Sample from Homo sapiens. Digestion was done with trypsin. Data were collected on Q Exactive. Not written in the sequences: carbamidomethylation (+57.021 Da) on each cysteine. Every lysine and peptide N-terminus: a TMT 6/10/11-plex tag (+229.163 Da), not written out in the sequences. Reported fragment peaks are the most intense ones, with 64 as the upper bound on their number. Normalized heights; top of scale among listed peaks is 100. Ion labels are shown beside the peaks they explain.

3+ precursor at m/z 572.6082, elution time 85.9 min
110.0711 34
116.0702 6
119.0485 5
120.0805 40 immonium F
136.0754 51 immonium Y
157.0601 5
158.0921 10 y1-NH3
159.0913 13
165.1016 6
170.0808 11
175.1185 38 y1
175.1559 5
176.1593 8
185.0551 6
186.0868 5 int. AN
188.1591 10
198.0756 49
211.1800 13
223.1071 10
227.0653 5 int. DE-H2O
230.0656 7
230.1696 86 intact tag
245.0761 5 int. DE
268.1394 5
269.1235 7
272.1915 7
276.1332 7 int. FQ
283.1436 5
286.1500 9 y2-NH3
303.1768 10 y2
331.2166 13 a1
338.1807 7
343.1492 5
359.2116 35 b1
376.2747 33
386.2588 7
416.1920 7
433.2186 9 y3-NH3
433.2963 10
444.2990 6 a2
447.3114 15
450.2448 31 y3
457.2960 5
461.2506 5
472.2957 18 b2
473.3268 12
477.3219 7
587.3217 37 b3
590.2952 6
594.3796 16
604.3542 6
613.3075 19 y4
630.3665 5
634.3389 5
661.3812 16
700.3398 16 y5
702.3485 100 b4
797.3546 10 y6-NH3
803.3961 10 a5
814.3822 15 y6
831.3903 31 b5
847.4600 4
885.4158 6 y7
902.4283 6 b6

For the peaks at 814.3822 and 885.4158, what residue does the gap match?
Difference 71.0336, in line with alanine (A) (residue mass 71.0371).

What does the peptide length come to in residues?
Peptide length = 12 residues.

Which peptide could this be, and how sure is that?
  EIDDEANSYFQR, probability 0.99

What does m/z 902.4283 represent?
Assignment for m/z 902.4283: b6, i.e. the first 6 residues (EIDDEA), charge 1+.

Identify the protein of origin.
CCR4-NOT transcription complex subunit 1 (CNOT1, A5YKK6), residues 843 to 854.

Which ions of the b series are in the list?
b1, b2, b3, b4, b5 and b6.